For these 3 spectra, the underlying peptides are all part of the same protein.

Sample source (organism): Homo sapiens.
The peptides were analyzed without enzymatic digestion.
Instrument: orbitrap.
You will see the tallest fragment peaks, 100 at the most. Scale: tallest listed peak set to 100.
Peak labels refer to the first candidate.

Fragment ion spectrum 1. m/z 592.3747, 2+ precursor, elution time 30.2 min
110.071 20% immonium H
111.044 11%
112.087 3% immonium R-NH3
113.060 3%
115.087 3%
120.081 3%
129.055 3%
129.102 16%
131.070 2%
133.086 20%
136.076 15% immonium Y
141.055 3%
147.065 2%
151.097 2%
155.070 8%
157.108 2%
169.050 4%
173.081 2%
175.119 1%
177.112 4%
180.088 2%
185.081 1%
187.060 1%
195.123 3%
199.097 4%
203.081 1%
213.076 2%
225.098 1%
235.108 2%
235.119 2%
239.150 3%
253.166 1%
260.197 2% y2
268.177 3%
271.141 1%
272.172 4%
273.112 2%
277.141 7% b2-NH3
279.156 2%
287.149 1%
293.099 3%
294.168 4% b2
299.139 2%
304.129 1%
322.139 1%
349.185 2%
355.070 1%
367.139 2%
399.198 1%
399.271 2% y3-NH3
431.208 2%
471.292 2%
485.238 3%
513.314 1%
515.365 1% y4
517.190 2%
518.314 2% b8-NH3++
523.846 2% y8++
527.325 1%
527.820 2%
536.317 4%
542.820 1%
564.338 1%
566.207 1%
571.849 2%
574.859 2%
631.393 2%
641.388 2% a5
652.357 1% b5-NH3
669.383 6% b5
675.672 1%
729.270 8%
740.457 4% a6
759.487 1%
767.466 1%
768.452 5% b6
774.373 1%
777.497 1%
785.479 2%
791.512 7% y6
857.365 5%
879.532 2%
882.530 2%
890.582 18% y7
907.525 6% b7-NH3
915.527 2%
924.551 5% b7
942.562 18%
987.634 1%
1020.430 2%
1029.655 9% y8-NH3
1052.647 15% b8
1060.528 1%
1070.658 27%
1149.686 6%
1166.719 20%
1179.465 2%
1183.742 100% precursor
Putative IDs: {"HRVYLVRKL": "confident, 99%"}

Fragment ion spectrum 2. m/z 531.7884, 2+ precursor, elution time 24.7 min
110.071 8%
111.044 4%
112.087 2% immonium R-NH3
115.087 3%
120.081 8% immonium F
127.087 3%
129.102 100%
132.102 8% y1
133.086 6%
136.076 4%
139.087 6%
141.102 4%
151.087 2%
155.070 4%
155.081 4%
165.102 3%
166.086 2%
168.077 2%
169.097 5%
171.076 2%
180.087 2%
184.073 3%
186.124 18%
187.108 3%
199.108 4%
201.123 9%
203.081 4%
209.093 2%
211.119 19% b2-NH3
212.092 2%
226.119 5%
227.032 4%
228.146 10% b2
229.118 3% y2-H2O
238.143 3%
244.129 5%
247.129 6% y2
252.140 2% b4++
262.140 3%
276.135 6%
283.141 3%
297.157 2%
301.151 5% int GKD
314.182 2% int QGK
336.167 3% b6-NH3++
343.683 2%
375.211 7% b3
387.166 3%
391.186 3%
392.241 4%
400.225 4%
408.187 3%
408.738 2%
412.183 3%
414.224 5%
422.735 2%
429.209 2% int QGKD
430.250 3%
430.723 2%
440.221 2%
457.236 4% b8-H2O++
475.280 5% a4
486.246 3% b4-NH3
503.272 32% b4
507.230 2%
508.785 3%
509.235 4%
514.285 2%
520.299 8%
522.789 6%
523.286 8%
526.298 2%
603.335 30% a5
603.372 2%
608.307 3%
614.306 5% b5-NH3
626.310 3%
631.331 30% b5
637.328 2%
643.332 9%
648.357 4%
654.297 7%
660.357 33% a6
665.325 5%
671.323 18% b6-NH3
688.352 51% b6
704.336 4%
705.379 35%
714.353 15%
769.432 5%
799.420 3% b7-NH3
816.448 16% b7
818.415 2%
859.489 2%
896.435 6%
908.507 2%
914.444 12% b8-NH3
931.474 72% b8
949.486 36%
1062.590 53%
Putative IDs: {"ARFQQGKDL": "confident, 99%"}

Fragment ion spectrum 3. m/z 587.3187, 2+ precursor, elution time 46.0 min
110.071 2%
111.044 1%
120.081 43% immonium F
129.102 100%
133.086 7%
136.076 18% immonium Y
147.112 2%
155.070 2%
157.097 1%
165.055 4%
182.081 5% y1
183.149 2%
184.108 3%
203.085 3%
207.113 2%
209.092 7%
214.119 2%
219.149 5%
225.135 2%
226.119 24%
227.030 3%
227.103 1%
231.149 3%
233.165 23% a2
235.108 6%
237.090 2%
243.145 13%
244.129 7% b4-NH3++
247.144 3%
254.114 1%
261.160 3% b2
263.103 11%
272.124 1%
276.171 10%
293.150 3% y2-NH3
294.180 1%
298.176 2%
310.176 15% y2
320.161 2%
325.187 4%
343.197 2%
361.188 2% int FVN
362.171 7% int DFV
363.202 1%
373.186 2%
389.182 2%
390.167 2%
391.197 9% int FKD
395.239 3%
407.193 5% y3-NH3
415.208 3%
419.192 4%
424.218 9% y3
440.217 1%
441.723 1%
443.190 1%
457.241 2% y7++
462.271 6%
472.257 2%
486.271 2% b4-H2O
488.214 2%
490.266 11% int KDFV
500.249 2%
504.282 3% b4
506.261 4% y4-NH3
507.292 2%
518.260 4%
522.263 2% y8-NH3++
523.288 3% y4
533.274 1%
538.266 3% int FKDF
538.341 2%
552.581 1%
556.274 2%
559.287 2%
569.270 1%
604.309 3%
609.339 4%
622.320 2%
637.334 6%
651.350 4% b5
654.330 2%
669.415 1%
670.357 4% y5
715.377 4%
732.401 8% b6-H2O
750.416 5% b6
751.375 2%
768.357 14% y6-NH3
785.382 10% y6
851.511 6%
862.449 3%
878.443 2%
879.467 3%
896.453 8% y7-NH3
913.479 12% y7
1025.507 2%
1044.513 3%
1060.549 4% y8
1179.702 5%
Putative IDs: {"IFKDFVNKY": "confident, 99%"}

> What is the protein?
E3 ubiquitin-protein ligase RNF213 (RNF213, Q63HN8).